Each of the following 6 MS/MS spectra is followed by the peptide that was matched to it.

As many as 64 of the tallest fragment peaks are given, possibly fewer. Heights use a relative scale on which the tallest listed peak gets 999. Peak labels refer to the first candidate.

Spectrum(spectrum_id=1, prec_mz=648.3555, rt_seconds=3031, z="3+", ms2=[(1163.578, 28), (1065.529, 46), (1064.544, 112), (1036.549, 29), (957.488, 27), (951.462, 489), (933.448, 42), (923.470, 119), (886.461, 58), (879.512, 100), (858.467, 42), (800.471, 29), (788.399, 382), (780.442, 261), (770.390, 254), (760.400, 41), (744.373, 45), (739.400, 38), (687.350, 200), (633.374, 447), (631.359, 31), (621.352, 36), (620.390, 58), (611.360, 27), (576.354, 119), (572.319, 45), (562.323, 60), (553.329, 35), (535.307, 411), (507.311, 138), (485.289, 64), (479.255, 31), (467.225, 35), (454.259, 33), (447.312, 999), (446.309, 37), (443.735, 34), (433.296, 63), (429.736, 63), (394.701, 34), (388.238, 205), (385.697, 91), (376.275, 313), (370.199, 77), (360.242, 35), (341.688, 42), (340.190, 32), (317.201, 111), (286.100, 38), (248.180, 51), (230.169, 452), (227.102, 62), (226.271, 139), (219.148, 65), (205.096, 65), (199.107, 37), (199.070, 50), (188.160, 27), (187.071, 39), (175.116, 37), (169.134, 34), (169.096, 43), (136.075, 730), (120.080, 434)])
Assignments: imm. F at 120.080, imm. Y at 136.075, int. PA at 169.096, int. GE at 187.071, int. FG at 205.096, intact tag at 230.169, b1 at 317.201, y1 at 376.275, y2 at 447.312, b3 at 485.289, b4 at 572.319, y3 at 576.354, y4 at 633.374, b5 at 687.350, a6 at 760.400, b6-H2O at 770.390, y5 at 780.442, b6 at 788.399, y6 at 879.512, a7 at 923.470, b7-H2O at 933.448, b7 at 951.462, a8 at 1036.549, b8 at 1064.544
Call: (tmt)-SPASDTYIVFGEAK(tmt) [almost certain]
Monoisotopic mass: 1942.0453 Da
Bonds covered: 12 of 13
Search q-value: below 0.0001
Order not shown by the fragments: P2-A3

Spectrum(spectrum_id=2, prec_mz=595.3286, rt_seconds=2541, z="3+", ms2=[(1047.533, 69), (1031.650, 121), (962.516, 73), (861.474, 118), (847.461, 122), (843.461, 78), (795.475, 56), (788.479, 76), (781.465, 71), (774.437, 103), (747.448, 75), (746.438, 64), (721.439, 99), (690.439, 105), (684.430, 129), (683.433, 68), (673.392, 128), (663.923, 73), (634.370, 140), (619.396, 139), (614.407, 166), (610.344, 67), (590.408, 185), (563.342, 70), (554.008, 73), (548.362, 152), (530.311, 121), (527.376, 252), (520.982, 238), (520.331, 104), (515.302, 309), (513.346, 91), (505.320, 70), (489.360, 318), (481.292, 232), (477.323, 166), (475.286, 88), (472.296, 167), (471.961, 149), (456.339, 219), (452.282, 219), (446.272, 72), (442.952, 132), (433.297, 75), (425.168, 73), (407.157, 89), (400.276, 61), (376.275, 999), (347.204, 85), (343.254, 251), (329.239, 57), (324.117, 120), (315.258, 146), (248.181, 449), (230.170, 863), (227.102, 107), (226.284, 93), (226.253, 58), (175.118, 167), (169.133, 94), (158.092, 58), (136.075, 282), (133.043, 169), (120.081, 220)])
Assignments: imm. C(cam) at 133.043, intact tag at 230.170, a1 at 315.258, b1 at 343.254, y1 at 376.275, b2 at 456.339, y2 at 489.360, b3 at 527.376, y3 at 590.408, b4 at 614.407, a5 at 746.438, b5 at 774.437, b6-H2O at 843.461, b6 at 861.474, b8 at 1047.533
Call: (tmt)-LLASC(cam)SADM(ox)TIK(tmt) [almost certain]
Monoisotopic mass: 1782.9625 Da
Bonds covered: 10 of 11
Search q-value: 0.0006
Order not shown by the fragments: A7-D8

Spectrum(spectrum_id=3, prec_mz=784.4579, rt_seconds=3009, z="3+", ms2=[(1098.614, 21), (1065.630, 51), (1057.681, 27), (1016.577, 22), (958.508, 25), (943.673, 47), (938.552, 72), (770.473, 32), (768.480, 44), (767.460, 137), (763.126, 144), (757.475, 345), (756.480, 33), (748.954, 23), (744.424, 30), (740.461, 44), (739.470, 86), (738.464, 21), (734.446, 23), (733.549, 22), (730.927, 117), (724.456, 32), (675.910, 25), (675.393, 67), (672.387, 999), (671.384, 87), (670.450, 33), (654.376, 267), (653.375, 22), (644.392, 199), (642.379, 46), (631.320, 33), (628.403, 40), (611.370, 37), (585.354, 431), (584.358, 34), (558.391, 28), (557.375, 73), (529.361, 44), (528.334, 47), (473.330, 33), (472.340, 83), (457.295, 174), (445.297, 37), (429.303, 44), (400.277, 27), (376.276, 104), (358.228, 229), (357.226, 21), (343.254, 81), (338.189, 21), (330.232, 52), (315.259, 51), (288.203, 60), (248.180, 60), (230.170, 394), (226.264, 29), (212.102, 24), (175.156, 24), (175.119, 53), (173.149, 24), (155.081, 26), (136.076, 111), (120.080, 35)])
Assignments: imm. Y at 136.076, intact tag at 230.170, a1 at 315.259, b1 at 343.254, y1 at 376.276, b2 at 400.277, y4(2+) at 472.340, b3 at 528.334, y5(2+) at 529.361, b4-CH4SO at 611.370, b5-CH4SO at 724.456, precursor-CH4SO(3+) at 763.126, b7-CH4SO at 938.552, y4 at 943.673
Call: (tmt)-LGQM(ox)IVDYENPLK(tmt)K(tmt) [highly likely]
Monoisotopic mass: 2350.3539 Da
Bonds covered: 6 of 13
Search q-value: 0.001
Order not shown by the fragments: M4-E9, P11-K13

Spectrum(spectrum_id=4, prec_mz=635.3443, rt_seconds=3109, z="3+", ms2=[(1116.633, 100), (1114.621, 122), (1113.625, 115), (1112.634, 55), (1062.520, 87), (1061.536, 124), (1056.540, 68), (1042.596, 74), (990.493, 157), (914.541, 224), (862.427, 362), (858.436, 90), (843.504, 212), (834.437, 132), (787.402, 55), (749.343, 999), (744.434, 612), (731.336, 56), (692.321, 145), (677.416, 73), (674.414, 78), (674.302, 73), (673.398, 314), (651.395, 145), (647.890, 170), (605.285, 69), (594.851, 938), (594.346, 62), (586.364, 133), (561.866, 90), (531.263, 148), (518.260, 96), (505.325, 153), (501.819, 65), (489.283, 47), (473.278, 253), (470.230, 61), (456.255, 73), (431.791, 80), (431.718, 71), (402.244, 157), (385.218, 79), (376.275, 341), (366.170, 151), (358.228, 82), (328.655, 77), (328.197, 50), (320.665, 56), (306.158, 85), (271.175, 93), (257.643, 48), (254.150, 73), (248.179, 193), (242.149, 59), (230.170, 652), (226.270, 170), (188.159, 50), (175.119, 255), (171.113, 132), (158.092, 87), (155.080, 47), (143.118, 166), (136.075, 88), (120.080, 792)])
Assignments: int. GL-CO at 143.118, y1-NH3 at 158.092, int. GL at 171.113, y1 at 175.119, intact tag at 230.170, int. LQ at 242.149, y2-NH3 at 271.175, y3-NH3 at 328.197, b1 at 358.228, y4-NH3 at 385.218, y4 at 402.244, y5-NH3 at 456.255, y5 at 473.278, b2 at 518.260, y6 at 586.364, b3 at 605.285, y7 at 673.398, b4-H2O at 674.302, b4 at 692.321, b5-H2O at 731.336, y8 at 744.434, b5 at 749.343, a6 at 834.437, y9 at 843.504, b6 at 862.427, y10 at 914.541, b7 at 990.493, y11 at 1042.596
Call: (tmt)-QC(cam)SSGLQAVASIAGGIR [almost certain]
Monoisotopic mass: 1903.0148 Da
Bonds covered: 14 of 16
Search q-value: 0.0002
Order not shown by the fragments: G14-I16

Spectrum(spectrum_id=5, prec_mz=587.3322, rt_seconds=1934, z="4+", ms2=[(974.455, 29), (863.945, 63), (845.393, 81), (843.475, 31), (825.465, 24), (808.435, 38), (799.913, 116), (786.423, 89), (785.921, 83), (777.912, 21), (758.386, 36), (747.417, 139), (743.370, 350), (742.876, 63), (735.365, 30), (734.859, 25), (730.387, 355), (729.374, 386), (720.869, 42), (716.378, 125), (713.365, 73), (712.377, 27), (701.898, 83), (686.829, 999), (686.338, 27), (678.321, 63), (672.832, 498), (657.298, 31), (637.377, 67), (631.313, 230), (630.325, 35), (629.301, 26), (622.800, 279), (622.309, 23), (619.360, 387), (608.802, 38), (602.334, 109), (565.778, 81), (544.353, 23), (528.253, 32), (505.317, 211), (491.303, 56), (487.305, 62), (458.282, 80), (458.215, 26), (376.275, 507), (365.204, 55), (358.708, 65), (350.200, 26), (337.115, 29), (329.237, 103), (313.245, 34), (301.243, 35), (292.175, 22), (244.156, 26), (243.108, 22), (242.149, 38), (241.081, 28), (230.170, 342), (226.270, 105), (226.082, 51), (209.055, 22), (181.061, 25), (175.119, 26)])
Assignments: intact tag at 230.170, y4-NH3(2+) at 350.200, y4(2+) at 358.708, y1 at 376.275, y2 at 491.303, b7(2+) at 544.353, y3-NH3 at 602.334, y3 at 619.360, y9(2+) at 630.325, b9(2+) at 637.377, b10(2+) at 701.898
Call: (tmt)-K(tmt)AALSASEGEEVPQDK(tmt) [highly likely]
Monoisotopic mass: 2345.3047 Da
Bonds covered: 7 of 15
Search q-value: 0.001
Order not shown by the fragments: K1-S7, E8-G9, E11-V12

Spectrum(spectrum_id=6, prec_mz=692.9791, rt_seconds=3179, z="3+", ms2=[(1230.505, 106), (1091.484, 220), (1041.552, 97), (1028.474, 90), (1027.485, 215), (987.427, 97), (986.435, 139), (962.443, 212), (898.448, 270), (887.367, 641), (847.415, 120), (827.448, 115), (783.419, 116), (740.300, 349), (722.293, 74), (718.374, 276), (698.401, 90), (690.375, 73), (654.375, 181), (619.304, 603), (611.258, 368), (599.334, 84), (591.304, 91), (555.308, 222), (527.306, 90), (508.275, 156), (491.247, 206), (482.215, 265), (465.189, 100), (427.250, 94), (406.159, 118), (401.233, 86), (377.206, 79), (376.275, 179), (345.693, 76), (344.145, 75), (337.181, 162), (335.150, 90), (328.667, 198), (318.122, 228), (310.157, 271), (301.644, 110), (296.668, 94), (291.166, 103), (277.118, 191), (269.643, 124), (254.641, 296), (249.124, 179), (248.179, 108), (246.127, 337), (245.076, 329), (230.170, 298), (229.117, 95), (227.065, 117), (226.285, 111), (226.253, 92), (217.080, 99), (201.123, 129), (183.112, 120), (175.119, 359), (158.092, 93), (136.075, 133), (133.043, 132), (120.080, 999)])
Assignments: imm. F at 120.080, imm. C(cam) at 133.043, y1-NH3 at 158.092, y1 at 175.119, int. VE-CO at 201.123, int. ED-CO at 217.080, int. ED-H2O at 227.065, int. VE at 229.117, intact tag at 230.170, int. ED at 245.076, int. FE-CO at 249.124, int. FE at 277.118, y2-NH3 at 318.122, y2 at 335.150, int. VED at 344.145, b1 at 377.206, int. FEE at 406.159, b2-CH4SO at 427.250, y3-NH3 at 465.189, y3 at 482.215, b2 at 491.247, b3-CH4SO at 555.308, y4 at 611.258, b3 at 619.304, b4-CH4SO at 654.375, a4 at 690.375, b4 at 718.374, y5-H2O at 722.293, y5 at 740.300, b5-CH4SO at 783.419, b5 at 847.415, y6 at 887.367, b6-CH4SO at 898.448, b6 at 962.443, y7 at 986.435, b7-CH4SO at 1027.485, b7 at 1091.484, y9 at 1230.505
Call: (tmt)-M(ox)NQVEDEVFEEFC(cam)R [almost certain]
Monoisotopic mass: 2075.9131 Da
Bonds covered: 13 of 13
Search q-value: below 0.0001
Order not shown by the fragments: none

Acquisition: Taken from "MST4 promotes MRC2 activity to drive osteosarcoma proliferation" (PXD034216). The sample was prepared from Homo sapiens. Recorded for this sample: strain: SaOS-2; material: osteosarcoma cells; tmt mix: MST4 overexpression and empty vector control, three replicates each. Digestion protease: trypsin. Acquired on Orbitrap Fusion with HCD.